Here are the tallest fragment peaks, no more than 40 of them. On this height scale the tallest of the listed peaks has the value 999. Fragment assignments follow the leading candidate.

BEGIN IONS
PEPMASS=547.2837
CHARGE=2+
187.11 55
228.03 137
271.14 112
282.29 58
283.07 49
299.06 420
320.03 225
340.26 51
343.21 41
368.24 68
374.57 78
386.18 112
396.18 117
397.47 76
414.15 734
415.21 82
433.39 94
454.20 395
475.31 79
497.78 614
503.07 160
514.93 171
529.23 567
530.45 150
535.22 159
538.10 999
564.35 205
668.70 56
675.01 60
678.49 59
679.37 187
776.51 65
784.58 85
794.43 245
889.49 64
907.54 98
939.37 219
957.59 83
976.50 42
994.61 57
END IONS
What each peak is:
564.35	y4
679.37	y5
794.43	y6
907.54	y7
454.20	y7 2+
994.61	y8
497.78	y8 2+
187.11	b2
939.37	b8
776.51	y6-H2O
889.49	y7-H2O
976.50	y8-H2O
282.29	b3-H2O
678.49	b6-H2O
538.10	precursor-H2O 2+
Likeliest peptide: VSIDDR[+10.0083]NEK[+8.0142], high
Theoretical neutral mass: 1092.5530 Da | Share of listed intensity explained: 46% | Backbone bonds with an ion: 6 of 8 | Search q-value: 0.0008 | From protein: Threonine--tRNA ligase (thrS, A6QHL6) | Order not fixed by the main ion series: R6-E8

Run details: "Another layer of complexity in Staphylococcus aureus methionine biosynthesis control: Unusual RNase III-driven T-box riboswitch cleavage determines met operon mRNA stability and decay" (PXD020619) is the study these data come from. The biological source of the sample is Staphylococcus aureus subsp. aureus str. Newman. Peptides were produced with trypsin as the protease. Expect fragment mass errors of up to 0.5 m/z.